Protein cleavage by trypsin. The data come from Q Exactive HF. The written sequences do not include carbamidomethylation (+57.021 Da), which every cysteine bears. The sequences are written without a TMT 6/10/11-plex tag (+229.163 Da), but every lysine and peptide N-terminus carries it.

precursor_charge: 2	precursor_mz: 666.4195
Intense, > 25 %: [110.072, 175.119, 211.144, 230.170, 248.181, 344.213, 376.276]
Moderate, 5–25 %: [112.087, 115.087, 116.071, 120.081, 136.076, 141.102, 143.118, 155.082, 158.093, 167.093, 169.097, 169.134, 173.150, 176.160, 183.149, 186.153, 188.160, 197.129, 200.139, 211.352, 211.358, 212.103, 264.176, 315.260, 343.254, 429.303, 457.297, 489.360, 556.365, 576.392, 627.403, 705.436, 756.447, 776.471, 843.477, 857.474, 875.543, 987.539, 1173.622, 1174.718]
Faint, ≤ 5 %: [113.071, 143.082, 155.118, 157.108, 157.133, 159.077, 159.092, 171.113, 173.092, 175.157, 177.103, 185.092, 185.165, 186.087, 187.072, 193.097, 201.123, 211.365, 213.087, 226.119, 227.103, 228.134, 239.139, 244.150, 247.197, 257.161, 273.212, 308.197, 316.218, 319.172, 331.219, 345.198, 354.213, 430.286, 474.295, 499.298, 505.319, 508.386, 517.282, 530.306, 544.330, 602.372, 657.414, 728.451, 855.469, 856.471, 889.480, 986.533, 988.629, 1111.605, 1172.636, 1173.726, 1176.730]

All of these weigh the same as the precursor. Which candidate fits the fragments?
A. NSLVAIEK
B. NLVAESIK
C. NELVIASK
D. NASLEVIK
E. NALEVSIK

Candidate B. Matched fragment ions of the b and y series: 5 for A, 13 for B, 4 for C, 5 for D and 7 for E.

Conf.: 99%
What each peak is: cleaved tag = 230.17 | y1 = 376.28 | b1 = 344.21 | b2 = 457.30 | b3 = 556.37 | y5 = 776.47 | a2 = 429.30 | y3 = 576.39 | b5 = 756.45 | b4 = 627.40 | y2 = 489.36 | y6 = 875.54 | y4 = 705.44 | b6 = 843.48 | a1 = 316.22 | precursor-H2O²⁺ = 657.41 | a5 = 728.45 | y7 = 988.63